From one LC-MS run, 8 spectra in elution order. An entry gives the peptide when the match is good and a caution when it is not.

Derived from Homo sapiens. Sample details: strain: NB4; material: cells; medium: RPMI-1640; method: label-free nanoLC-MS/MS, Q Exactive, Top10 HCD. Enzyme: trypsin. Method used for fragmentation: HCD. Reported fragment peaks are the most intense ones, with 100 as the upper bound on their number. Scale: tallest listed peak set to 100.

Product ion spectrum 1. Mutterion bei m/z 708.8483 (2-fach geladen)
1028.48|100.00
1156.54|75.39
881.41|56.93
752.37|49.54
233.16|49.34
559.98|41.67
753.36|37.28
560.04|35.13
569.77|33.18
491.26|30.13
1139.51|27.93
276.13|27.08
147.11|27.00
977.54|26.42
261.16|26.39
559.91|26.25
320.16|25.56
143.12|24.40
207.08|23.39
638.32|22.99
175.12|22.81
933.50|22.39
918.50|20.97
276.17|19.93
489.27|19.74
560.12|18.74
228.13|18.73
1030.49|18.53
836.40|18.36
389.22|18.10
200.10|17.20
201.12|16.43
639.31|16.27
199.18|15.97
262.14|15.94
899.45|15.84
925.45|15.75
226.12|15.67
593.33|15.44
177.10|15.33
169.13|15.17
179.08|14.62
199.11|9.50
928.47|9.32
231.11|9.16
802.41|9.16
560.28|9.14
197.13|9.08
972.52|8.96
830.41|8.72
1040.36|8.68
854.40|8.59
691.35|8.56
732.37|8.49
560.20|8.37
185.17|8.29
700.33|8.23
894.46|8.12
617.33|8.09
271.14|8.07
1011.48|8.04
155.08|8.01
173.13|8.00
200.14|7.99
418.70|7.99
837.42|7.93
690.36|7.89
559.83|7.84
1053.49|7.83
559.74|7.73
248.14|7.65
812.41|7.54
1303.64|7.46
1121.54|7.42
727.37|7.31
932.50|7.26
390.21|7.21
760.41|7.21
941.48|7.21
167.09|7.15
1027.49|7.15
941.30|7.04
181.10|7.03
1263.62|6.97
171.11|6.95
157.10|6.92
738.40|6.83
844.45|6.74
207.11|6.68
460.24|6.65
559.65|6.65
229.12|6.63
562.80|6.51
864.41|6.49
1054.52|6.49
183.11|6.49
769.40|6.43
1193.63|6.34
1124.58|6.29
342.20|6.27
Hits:
#1 IFQFQ(+0.98)NFTNTR: more likely than not, 80%
#2 IFQFQN(+0.98)FTNTR: less likely, 15%
Measured neutral mass: 1415.682 Da
Peak labels for the first candidate: 1028.48 [y8] | 1156.54 [y9] | 881.41 [y7] | 752.37 [y6] | 233.16 [a2] | 569.77 [y9-H2O++] | 491.26 [y4] | 1139.51 [y9-NH3] | 261.16 [b2] | 638.32 [y5] | 175.12 [y1] | 276.17 [y2] | 389.22 [b3] | 700.33 [prec-NH3++] | 390.21 [y3] | 1027.49 [b8]

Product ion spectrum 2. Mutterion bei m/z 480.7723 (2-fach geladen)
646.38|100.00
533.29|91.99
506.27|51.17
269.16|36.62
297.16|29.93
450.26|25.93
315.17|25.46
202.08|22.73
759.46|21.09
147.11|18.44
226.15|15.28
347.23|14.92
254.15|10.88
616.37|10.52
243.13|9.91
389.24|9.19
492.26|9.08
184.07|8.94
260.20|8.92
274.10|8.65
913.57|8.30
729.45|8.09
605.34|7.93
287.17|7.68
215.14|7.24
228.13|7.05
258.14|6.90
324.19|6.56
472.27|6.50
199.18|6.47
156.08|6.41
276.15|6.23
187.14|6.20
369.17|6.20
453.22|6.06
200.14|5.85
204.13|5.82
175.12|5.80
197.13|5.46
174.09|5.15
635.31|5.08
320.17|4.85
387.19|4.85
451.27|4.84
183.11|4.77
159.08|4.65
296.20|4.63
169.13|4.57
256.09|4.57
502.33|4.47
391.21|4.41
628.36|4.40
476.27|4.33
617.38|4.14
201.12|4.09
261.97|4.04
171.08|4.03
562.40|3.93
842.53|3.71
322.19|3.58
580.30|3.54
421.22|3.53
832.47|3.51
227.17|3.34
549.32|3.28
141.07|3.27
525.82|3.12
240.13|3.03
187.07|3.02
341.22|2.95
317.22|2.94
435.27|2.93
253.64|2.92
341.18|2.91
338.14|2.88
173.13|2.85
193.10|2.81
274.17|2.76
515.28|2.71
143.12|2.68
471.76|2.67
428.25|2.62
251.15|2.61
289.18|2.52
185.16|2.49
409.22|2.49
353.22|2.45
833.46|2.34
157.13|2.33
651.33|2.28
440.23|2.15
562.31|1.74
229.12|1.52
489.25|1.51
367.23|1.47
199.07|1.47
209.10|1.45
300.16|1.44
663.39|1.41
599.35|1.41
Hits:
#1 (+43.01)-GTLLGESLK: almost certain, 99%
PTMs: carbamylation on the N-terminus
Precursor error: +1.3 ppm
Measured neutral mass: 959.530 Da
Peak labels: 646.38 [y6] | 533.29 [y5] | 297.16 [b3-H2O] | 315.17 [b3] | 202.08 [b2] | 759.46 [y7] | 147.11 [y1] | 347.23 [y3] | 184.07 [b2-H2O] | 260.20 [y2] | 274.10 [internal GES] | 287.17 [a3] | 215.14 [internal TL] | 258.14 [y5-H2O++] | 199.18 [internal LL-CO] | 187.14 [internal TL-CO] | 197.13 [internal TL-H2O] | 174.09 [a2] | 387.19 [internal LGES] | 183.11 [internal SL-H2O] | 159.08 [internal GE-CO] | 256.09 [internal GES-H2O] | 628.36 [y6-H2O] | 476.27 [y4] | 201.12 [internal SL] | 227.17 [internal LL] | 187.07 [internal GE] | 173.13 [internal SL-CO] | 515.28 [y5-H2O] | 471.76 [prec-H2O++] | 428.25 [b4] | 300.16 [internal LGE]

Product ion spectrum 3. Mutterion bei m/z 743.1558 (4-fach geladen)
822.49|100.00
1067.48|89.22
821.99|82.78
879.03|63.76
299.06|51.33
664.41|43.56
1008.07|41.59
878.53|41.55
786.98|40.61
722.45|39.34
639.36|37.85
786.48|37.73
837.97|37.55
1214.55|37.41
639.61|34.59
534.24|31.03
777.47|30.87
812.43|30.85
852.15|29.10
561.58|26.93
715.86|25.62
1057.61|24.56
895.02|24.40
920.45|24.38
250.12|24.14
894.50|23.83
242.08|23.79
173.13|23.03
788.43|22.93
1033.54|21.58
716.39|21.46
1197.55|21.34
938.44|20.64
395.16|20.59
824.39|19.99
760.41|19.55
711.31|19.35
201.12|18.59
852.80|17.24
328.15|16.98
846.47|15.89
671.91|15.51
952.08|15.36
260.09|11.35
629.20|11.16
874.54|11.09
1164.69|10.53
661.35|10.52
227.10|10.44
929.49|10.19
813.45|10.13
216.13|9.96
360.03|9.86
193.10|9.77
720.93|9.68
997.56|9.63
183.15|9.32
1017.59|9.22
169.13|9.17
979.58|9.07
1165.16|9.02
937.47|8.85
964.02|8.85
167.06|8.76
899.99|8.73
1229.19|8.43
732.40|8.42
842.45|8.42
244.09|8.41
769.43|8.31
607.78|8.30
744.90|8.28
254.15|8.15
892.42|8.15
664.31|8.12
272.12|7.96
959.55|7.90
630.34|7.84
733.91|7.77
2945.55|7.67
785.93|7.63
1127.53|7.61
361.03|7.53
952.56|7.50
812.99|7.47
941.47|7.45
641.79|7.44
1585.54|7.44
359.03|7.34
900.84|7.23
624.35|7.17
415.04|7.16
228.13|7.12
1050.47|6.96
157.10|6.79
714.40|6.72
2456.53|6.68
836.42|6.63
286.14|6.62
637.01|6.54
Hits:
#1 (+43.01)-DLSSHQLNEFLAQTLQRAPLPLGHIK: highly likely, 90%
PTMs: carbamylation on the N-terminus
Precursor error: +2.0 ppm
Measured neutral mass: 2968.594 Da
Peak labels: 822.49 [y15++ isotope] | 1067.48 [b9] | 821.99 [y15++] | 879.03 [y16++ isotope] | 664.41 [y6] | 1008.07 [y18-NH3++] | 878.53 [y16++] | 786.98 [y14++ isotope] | 722.45 [y13++] | 786.48 [y14++] | 1214.55 [b10] | 534.24 [b9++] | 777.47 [y14-H2O++] | 938.44 [b8] | 824.39 [b7] | 711.31 [b6] | 671.91 [y12++] | 952.08 [y17++] | 874.54 [y8] | 607.78 [b10++] | 664.31 [b11++] | 272.12 [b2] | 812.99 [y15-H2O++]

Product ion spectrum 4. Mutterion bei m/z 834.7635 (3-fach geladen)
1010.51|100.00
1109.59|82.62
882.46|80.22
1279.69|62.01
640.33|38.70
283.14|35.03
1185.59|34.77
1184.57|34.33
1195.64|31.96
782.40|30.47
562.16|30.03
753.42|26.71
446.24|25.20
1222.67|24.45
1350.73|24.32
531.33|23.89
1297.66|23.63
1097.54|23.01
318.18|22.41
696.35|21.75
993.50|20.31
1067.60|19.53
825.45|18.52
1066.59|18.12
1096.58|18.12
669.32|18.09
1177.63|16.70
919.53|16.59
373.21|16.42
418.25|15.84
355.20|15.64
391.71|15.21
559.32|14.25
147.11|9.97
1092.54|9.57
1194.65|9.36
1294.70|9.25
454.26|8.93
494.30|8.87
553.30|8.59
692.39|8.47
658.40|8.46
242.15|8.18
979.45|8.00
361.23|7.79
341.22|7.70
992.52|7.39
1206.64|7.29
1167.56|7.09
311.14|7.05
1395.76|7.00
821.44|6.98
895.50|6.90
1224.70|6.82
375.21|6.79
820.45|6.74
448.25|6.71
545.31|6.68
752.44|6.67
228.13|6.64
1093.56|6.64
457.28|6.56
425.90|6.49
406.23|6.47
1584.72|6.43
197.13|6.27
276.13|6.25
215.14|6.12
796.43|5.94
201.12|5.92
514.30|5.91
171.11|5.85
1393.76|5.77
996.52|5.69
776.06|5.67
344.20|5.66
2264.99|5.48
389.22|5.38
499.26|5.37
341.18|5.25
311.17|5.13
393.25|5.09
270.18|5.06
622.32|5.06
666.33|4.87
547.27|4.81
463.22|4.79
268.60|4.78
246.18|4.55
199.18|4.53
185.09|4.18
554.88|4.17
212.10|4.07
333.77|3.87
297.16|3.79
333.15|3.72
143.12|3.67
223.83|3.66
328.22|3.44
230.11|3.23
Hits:
#1 YFPSSSPVNILLSSQSVSDTFVK: almost certain, 99%
PTMs: none
Precursor error: -0.1 ppm
Measured neutral mass: 2501.269 Da
Peak labels: 1010.51 [y9] | 882.46 [y8] | 640.33 [y12-H2O++] | 283.14 [a2] | 1184.57 [y11] | 753.42 [y14-H2O++] | 1297.66 [y12] | 1097.54 [y10] | 696.35 [y6] | 993.50 [y9-NH3] | 1096.58 [y21++] | 147.11 [y1] | 1092.54 [b10] | 494.30 [y4] | 979.45 [b9] | 341.22 [internal NIL] | 1167.56 [y11-NH3] | 311.14 [b2] | 197.13 [y3++] | 311.17 [internal PVN] | 393.25 [y3] | 463.22 [internal DTFV] | 246.18 [y2]

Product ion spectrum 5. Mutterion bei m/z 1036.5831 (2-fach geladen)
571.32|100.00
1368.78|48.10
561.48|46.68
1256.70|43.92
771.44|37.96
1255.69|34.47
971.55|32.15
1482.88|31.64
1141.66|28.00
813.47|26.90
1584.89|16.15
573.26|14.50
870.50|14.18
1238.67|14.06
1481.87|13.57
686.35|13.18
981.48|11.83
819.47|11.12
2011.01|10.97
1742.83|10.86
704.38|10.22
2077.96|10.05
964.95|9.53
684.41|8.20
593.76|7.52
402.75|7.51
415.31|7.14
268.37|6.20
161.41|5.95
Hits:
#1 ALNAGYILNGLTVSIPGLER via the M+1 peak: highly likely, 90%
PTMs: none
Measured neutral mass: 2071.152 Da (M+1 peak)
Peak labels: 571.32 [y5] | 1368.78 [y13] | 1256.70 [y12 isotope] | 771.44 [y7] | 1255.69 [y12] | 971.55 [y9] | 1482.88 [y14 isotope] | 1141.66 [y11] | 573.26 [b6-NH3] | 870.50 [y8] | 1238.67 [y12-NH3] | 1481.87 [y14] | 686.35 [b7-NH3] | 684.41 [y6]

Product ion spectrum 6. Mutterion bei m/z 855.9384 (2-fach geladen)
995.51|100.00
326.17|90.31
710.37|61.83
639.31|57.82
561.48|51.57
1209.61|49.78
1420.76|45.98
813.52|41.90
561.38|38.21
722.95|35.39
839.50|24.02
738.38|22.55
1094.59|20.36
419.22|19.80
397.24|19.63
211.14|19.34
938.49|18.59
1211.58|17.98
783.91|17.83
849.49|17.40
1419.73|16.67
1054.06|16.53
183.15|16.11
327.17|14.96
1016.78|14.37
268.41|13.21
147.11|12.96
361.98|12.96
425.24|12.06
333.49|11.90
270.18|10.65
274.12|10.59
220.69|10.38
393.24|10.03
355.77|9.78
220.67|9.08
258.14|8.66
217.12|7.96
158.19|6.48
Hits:
#1 (+43.01)-TFPLDVGSIVGYSGQK: almost certain, 99%
PTMs: carbamylation on the N-terminus
Precursor error: -0.1 ppm
Measured neutral mass: 1709.862 Da
Peak labels: 995.51 [y10] | 326.17 [internal PLD] | 710.37 [y14++] | 639.31 [y6] | 1209.61 [y12] | 738.38 [y7] | 1094.59 [y11] | 419.22 [y4] | 211.14 [internal PL] | 938.49 [y9] | 783.91 [y15++] | 1419.73 [y14] | 183.15 [internal PL-CO] | 147.11 [y1] | 270.18 [internal IVG] | 274.12 [b2-H2O] | 258.14 [y2-NH3]

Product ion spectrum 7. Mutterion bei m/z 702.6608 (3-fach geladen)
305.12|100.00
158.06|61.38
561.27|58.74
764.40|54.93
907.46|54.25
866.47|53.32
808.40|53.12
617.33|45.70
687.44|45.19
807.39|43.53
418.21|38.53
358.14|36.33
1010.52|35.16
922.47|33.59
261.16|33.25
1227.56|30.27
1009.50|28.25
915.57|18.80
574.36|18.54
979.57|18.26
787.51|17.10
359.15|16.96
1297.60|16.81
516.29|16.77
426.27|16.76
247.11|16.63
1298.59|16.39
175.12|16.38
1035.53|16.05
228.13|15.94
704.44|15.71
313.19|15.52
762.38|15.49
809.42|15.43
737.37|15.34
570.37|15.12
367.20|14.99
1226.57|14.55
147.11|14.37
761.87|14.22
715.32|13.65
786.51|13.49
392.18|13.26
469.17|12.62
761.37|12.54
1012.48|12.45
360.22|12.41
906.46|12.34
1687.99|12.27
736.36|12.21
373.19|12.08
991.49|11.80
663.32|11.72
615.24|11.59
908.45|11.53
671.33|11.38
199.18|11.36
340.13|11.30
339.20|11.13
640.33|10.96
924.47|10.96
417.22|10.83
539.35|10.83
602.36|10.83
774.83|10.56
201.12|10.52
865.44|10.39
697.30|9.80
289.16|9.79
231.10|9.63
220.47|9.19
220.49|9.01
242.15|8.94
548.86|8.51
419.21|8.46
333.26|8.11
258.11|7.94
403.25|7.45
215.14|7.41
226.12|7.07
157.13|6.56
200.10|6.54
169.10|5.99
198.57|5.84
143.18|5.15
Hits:
#1 (+43.01)-NFLYDIAGC(+57.02)SGTFTVQNR: almost certain, 99%
PTMs: carbamylation on the N-terminus and carbamidomethylation on C9
Precursor error: -1.5 ppm
Measured neutral mass: 2104.961 Da
Peak labels: 305.12 [b2] | 158.06 [b1] | 764.40 [y6] | 617.33 [y5] | 418.21 [b3] | 922.47 [y8] | 1009.50 [y9] | 1297.60 [y12] | 516.29 [y4] | 175.12 [y1] | 1226.57 [y11] | 991.49 [y9-H2O] | 417.22 [y3] | 865.44 [y7] | 289.16 [y2] | 242.15 [internal IAG]

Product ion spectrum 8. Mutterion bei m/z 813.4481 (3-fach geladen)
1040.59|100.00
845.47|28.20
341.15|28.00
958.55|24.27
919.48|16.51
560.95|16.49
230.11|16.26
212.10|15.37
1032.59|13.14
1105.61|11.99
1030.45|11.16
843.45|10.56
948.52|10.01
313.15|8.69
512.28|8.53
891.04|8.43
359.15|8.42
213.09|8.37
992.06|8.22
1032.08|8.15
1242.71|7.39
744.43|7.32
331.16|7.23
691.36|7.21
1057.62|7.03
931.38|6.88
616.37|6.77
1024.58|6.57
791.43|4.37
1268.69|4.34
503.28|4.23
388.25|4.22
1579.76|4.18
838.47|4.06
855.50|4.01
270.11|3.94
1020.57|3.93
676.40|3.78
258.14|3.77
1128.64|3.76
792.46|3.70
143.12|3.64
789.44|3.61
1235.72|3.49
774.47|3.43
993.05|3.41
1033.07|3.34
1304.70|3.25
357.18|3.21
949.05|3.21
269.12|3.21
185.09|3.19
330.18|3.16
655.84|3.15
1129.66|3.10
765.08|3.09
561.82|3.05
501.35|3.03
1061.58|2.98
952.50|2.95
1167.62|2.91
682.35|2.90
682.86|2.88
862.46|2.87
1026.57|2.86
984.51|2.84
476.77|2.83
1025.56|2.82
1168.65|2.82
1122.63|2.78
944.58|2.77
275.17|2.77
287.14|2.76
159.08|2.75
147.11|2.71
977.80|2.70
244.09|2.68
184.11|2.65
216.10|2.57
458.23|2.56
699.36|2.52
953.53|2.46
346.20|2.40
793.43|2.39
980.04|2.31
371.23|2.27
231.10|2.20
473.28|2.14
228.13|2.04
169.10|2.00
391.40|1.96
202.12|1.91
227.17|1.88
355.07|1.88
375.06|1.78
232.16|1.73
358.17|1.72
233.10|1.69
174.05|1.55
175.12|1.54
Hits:
#1 AGTEPSDAIRVVNAVLTQIDQIK: almost certain, 99%
PTMs: none
Precursor error: +2.0 ppm
Measured neutral mass: 2437.322 Da
Peak labels: 1040.59 [y19++] | 845.47 [y7] | 341.15 [b4-H2O] | 958.55 [y8] | 230.11 [b3] | 212.10 [b3-H2O] | 1032.59 [y19-NH3++ isotope] | 891.04 [y16++] | 359.15 [b4] | 213.09 [internal TE-H2O] | 992.06 [y18++] | 1032.08 [y19-NH3++] | 1242.71 [y11] | 744.43 [y6] | 331.16 [a4] | 691.36 [b14++] | 1057.62 [y9] | 616.37 [y5] | 503.28 [y4] | 388.25 [y3] | 357.18 [internal QID] | 185.09 [internal PS] | 655.84 [b13++] | 682.35 [b14-H2O++] | 159.08 [internal GT] | 147.11 [y1] | 244.09 [internal DQ] | 216.10 [internal DQ-CO] | 371.23 [y3-NH3] | 231.10 [internal TE] | 202.12 [a3]